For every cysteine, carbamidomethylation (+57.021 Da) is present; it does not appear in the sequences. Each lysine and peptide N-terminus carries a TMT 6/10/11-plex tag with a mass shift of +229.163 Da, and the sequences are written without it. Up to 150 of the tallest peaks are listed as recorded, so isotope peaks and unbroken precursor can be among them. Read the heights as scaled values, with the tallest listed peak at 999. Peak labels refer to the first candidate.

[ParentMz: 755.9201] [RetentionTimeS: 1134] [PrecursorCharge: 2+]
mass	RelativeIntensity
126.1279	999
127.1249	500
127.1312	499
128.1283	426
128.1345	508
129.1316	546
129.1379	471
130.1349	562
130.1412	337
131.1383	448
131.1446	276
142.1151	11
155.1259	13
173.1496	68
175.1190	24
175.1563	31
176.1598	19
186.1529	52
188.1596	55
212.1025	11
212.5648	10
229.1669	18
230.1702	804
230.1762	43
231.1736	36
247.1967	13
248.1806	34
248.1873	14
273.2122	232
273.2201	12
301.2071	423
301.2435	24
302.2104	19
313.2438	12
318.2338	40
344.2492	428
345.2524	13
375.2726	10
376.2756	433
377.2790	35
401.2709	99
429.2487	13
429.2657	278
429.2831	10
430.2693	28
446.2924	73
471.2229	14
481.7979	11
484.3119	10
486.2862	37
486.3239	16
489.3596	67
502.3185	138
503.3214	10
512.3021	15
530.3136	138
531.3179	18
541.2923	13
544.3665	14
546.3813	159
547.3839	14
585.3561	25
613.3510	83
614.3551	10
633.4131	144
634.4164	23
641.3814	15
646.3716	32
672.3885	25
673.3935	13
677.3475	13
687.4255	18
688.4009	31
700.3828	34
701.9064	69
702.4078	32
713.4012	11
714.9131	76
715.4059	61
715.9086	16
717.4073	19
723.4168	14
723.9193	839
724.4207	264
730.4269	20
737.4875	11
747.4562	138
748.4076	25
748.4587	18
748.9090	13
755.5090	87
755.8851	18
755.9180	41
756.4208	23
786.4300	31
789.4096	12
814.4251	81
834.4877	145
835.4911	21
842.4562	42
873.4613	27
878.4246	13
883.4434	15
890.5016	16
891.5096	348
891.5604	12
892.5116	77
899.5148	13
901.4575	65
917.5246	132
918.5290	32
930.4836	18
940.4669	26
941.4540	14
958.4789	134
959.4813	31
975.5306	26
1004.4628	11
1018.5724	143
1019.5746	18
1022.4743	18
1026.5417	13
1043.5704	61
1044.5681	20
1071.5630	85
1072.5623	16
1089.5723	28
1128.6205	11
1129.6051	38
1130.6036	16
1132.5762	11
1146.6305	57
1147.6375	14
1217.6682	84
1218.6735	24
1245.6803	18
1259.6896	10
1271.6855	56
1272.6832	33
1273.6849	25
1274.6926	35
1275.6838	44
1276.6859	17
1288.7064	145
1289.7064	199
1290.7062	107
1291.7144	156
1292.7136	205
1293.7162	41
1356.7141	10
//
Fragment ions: 126.1279 reporter ion, 127.1249 reporter ion, 127.1312 reporter ion, 128.1283 reporter ion, 128.1345 reporter ion, 129.1316 reporter ion, 129.1379 reporter ion, 130.1349 reporter ion, 130.1412 reporter ion, 131.1383 reporter ion, 131.1446 reporter ion, 230.1702 intact tag, 231.1736 intact tag isotope, 273.2122 a1, 301.2071 b1, 302.2104 b1 isotope, 376.2756 y1, 377.2790 y1 isotope, 401.2709 a2, 429.2657 b2, 430.2693 b2 isotope, 489.3596 y2, 502.3185 a3, 503.3214 a3 isotope, 512.3021 b3-H2O, 530.3136 b3, 531.3179 b3 isotope, 546.3813 y3, 547.3839 y3 isotope, 613.3510 b4-CH4SO, 614.3551 b4-CH4SO isotope, 633.4131 y4, 634.4164 y4 isotope, 677.3475 b4, 700.3828 b5-CH4SO, 723.9193 precursor-CH4SO 2+, 724.4207 precursor-CH4SO 2+ isotope, 730.4269 y5-NH3, 747.4562 y5, 748.4587 y5 isotope, 755.9180 precursor 2+, 756.4208 precursor 2+ isotope, 814.4251 b6-CH4SO, 834.4877 y6, 835.4911 y6 isotope, 878.4246 b6, 901.4575 b7-CH4SO, 917.5246 y7-CH4SO, 918.5290 y7-CH4SO isotope, 958.4789 b8-CH4SO, 959.4813 b8-CH4SO isotope, 1004.4628 b8-H2O, 1018.5724 y8-CH4SO, 1019.5746 y8-CH4SO isotope, 1022.4743 b8, 1071.5630 b9-CH4SO, 1072.5623 b9-CH4SO isotope, 1146.6305 y9-CH4SO, 1147.6375 y9-CH4SO isotope
Likeliest peptide: AQTM(ox)SNSGIK (confidence 0.99)
Calculated monoisotopic mass: 1509.8227 Da
Share of listed intensity explained: 74%
Species: Homo sapiens
Measured neutral mass: 1509.826 Da
Order not shown by the fragments: none

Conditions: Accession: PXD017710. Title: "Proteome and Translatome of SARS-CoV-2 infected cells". Organism(s): Homo sapiens. Sample conditions: run type: fraction series; material: cells; fraction: 5. The digestion used trypsin. Precursors were fragmented using HCD; instrument: Q Exactive HF.